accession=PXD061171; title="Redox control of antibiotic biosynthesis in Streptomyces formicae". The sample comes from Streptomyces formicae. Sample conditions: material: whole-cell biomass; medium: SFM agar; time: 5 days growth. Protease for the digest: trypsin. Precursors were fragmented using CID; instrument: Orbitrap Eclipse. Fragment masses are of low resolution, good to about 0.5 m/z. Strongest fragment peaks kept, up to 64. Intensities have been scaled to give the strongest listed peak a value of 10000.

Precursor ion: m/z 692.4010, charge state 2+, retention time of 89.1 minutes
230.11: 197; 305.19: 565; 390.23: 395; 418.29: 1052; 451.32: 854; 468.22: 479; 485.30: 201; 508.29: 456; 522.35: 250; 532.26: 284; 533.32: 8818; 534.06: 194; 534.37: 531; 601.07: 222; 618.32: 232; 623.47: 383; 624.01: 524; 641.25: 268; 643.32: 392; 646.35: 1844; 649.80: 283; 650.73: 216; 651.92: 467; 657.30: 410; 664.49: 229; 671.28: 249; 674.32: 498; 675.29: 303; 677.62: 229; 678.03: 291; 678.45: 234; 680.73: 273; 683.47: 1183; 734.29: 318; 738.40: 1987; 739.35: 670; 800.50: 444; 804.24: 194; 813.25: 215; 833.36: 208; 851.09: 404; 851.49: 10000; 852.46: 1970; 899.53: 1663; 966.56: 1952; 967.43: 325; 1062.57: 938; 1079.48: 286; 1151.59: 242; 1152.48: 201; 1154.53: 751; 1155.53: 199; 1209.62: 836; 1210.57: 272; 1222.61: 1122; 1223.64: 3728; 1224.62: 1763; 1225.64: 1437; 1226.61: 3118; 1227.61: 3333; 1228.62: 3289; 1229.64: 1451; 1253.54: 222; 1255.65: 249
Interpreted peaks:
485.30 → y3 +YFR
641.25 → y5 +GV
738.40 → y6 +P
851.49 → y7 +L
966.56 → y8 +D
418.29 → b1 +[TMTpro]-L
533.32 → b2 +D
646.35 → b3 +L
800.50 → b5 +PG
899.53 → b6 +V
1062.57 → b7 +Y
1209.62 → b8 +F
305.19 → y2-NH3
468.22 → y3-NH3
390.23 → a1
618.32 → a3
683.47 → precursor-H2O²⁺
739.35 → y6 iso1
852.46 → y7 iso1
967.43 → y8 iso1
1210.57 → b8 iso1
Rank 1: [TMTpro]-LDLPGVYFR
Assignment confidence: 99%
Mods: a TMTpro tag on the N-terminus; Theoretical neutral mass: 1382.7883 Da; Explained intensity: 54%; Residues whose order the peaks leave open: none